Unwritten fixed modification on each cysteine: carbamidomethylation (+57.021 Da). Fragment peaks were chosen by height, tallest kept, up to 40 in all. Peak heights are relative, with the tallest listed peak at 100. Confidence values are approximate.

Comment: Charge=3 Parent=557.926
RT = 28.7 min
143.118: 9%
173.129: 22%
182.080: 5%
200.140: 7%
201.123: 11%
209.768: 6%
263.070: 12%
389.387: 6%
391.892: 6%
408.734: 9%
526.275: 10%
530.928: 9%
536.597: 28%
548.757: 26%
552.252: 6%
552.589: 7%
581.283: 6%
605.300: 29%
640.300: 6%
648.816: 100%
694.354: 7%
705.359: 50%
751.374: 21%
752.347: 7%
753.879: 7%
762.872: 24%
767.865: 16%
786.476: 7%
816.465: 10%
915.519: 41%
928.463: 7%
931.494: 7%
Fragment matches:
548.757: y9²⁺
605.300: y10²⁺ +L
648.816: y11²⁺ +S
705.359: y12²⁺ +L
762.872: y13²⁺ +D
263.070: b2 +M[+15.9949]D
640.300: y11-NH3²⁺
536.597: precursor-CH4SO³⁺
552.252: precursor-NH3³⁺
173.129: internal LS-CO
201.123: internal LS
552.589: precursor-NH3³⁺ isotope
Possible peptides:
#1 M[+15.9949]DLSLSSEAEDFRR [90%]
Modifications: oxidation on M1
Calculated mass: 1670.7570 Da
Explained intensity: 61%
Cleavages seen: 5 of 13
Organism: Ferrimicrobium acidiphilum

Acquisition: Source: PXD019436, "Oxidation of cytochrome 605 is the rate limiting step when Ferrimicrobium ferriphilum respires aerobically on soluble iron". The sample analysed here came from Ferrimicrobium acidiphilum DSM 19497. Conditions of this sample: strain: DSM 19497; material: cells. The proteins were cleaved with trypsin. Instrument: Orbitrap Fusion (fragmentation by HCD).